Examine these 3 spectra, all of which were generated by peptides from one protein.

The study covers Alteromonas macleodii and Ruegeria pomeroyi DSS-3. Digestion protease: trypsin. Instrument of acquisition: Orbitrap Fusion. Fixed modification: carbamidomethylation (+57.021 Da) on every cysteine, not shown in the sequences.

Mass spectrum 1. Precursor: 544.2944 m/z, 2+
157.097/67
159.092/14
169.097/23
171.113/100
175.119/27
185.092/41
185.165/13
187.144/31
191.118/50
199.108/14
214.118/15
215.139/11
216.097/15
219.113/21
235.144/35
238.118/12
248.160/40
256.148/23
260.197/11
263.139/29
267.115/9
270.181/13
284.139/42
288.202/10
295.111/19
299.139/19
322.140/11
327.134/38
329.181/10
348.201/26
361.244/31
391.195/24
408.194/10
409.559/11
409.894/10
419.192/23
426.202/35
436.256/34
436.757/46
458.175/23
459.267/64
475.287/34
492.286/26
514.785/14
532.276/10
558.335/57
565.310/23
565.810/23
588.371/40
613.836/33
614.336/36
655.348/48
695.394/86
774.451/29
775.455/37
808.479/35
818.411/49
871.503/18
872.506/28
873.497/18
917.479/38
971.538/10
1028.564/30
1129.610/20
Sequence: AVVYYMLTK
Estimated confidence: 0.99
Annotation:
157.097/67 (unknown)
159.092/14 (unknown)
169.097/23 (unknown)
171.113/100 (b2)
175.119/27 (unknown)
185.092/41 (unknown)
185.165/13 (unknown)
187.144/31 (unknown)
191.118/50 (unknown)
199.108/14 (unknown)
214.118/15 (unknown)
215.139/11 (unknown)
216.097/15 (unknown)
219.113/21 (unknown)
235.144/35 (unknown)
238.118/12 (unknown)
248.160/40 (y2)
256.148/23 (unknown)
260.197/11 (unknown)
263.139/29 (unknown)
267.115/9 (unknown)
270.181/13 (b3)
284.139/42 (unknown)
288.202/10 (unknown)
295.111/19 (unknown)
299.139/19 (unknown)
322.140/11 (unknown)
327.134/38 (unknown)
329.181/10 (unknown)
348.201/26 (unknown)
361.244/31 (y3)
391.195/24 (unknown)
408.194/10 (unknown)
409.559/11 (unknown)
409.894/10 (unknown)
419.192/23 (unknown)
426.202/35 (unknown)
436.256/34 (unknown)
436.757/46 (unknown)
458.175/23 (unknown)
459.267/64 (unknown)
475.287/34 (unknown)
492.286/26 (y4)
514.785/14 (unknown)
532.276/10 (unknown)
558.335/57 (unknown)
565.310/23 (unknown)
565.810/23 (unknown)
588.371/40 (unknown)
613.836/33 (unknown)
614.336/36 (unknown)
655.348/48 (y5)
695.394/86 (unknown)
774.451/29 (unknown)
775.455/37 (unknown)
808.479/35 (unknown)
818.411/49 (y6)
871.503/18 (unknown)
872.506/28 (unknown)
873.497/18 (unknown)
917.479/38 (y7)
971.538/10 (unknown)
1028.564/30 (unknown)
1129.610/20 (unknown)
Another precursor seems to contribute: AAAPWISQIK (2+, m/z 542.81): b3 214.118, y2 260.197, y4 475.287, y5 588.371, y6 774.451, y7 871.503

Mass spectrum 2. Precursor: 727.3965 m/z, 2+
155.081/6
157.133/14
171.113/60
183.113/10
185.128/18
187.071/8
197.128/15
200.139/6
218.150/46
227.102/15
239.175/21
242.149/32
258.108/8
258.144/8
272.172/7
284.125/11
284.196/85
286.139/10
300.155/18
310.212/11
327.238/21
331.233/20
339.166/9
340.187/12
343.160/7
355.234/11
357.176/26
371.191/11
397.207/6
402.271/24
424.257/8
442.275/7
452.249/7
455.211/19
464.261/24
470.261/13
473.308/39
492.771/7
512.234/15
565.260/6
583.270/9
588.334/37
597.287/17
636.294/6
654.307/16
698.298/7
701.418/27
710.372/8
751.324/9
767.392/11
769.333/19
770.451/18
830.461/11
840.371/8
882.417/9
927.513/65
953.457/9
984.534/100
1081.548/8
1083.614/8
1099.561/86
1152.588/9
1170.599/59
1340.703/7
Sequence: LGLADGPELDAAIAK
Estimated confidence: 0.99
Annotation:
155.081/6 (int GP)
157.133/14 (int LA-CO)
171.113/60 (b2)
183.113/10 (unknown)
185.128/18 (int LA)
187.071/8 (int AD)
197.128/15 (unknown)
200.139/6 (y2-H2O)
218.150/46 (y2)
227.102/15 (int PE)
239.175/21 (unknown)
242.149/32 (int GLA)
258.108/8 (int DAA)
258.144/8 (unknown)
272.172/7 (unknown)
284.125/11 (int GPE)
284.196/85 (b3)
286.139/10 (unknown)
300.155/18 (int LAD)
310.212/11 (unknown)
327.238/21 (a4)
331.233/20 (y3)
339.166/9 (unknown)
340.187/12 (int PEL)
343.160/7 (unknown)
355.234/11 (b4)
357.176/26 (int GLAD)
371.191/11 (int LDAA)
397.207/6 (int GPEL)
402.271/24 (y4)
424.257/8 (unknown)
442.275/7 (unknown)
452.249/7 (b5-H2O)
455.211/19 (int PELD)
464.261/24 (y9(2+))
470.261/13 (b5)
473.308/39 (y5)
492.771/7 (y10(2+))
512.234/15 (unknown)
565.260/6 (unknown)
583.270/9 (unknown)
588.334/37 (y6)
597.287/17 (int PELDAA)
636.294/6 (unknown)
654.307/16 (unknown)
698.298/7 (unknown)
701.418/27 (y7)
710.372/8 (unknown)
751.324/9 (unknown)
767.392/11 (unknown)
769.333/19 (unknown)
770.451/18 (unknown)
830.461/11 (y8)
840.371/8 (unknown)
882.417/9 (unknown)
927.513/65 (y9)
953.457/9 (unknown)
984.534/100 (y10)
1081.548/8 (y11-H2O)
1083.614/8 (unknown)
1099.561/86 (y11)
1152.588/9 (y12-H2O)
1170.599/59 (y12)
1340.703/7 (y14)

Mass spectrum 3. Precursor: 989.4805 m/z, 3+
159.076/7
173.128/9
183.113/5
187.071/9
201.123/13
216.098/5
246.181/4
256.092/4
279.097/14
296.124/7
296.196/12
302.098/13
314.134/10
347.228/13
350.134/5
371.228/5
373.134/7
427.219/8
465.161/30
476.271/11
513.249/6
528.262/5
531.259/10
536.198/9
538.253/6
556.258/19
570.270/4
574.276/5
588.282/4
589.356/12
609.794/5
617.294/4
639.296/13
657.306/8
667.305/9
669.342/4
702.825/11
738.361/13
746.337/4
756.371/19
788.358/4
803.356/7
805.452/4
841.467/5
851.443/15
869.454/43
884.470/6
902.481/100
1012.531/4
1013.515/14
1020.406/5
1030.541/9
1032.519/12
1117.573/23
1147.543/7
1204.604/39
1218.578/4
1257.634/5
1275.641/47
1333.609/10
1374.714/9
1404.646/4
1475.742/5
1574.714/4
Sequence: VTIGCGPAIYDADASTVASSQPSELETVK
Estimated confidence: 0.99
Annotation:
159.076/7 (int AS)
173.128/9 (a2)
183.113/5 (b2-H2O)
187.071/9 (int DA)
201.123/13 (b2)
216.098/5 (int SQ)
246.181/4 (y2)
256.092/4 (unknown)
279.097/14 (int YD)
296.124/7 (int PSE-H2O)
296.196/12 (b3-H2O)
302.098/13 (int DAD)
314.134/10 (int PSE)
347.228/13 (y3)
350.134/5 (int YDA)
371.228/5 (b4)
373.134/7 (int DADA)
427.219/8 (int PSEL)
465.161/30 (int YDAD)
476.271/11 (y4)
513.249/6 (b5-H2O)
528.262/5 (unknown)
531.259/10 (b5)
536.198/9 (unknown)
538.253/6 (unknown)
556.258/19 (int PSELE)
570.270/4 (b6-H2O)
574.276/5 (unknown)
588.282/4 (b6)
589.356/12 (y5)
609.794/5 (unknown)
617.294/4 (unknown)
639.296/13 (unknown)
657.306/8 (int PSELET)
667.305/9 (unknown)
669.342/4 (unknown)
702.825/11 (unknown)
738.361/13 (b8-H2O)
746.337/4 (unknown)
756.371/19 (b8)
788.358/4 (unknown)
803.356/7 (unknown)
805.452/4 (unknown)
841.467/5 (unknown)
851.443/15 (b9-H2O)
869.454/43 (b9)
884.470/6 (y8-H2O)
902.481/100 (y8)
1012.531/4 (y9-H2O)
1013.515/14 (y9-NH3)
1020.406/5 (unknown)
1030.541/9 (y9)
1032.519/12 (b10)
1117.573/23 (y10)
1147.543/7 (b11)
1204.604/39 (y11)
1218.578/4 (b12)
1257.634/5 (y12-H2O)
1275.641/47 (y12)
1333.609/10 (b13)
1374.714/9 (y13)
1404.646/4 (b14)
1475.742/5 (unknown)
1574.714/4 (b16-H2O)

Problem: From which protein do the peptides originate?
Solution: DUF2853 family protein (SPO3859, Q5LLR2, Ruegeria pomeroyi).

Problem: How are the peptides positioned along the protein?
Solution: VTIGCGPAIYDADASTVASSQPSELETVK (31-59), LGLADGPELDAAIAK (67-81), AVVYYMLTK (96-104).

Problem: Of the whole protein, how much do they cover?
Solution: 53 of 113 residues (47%).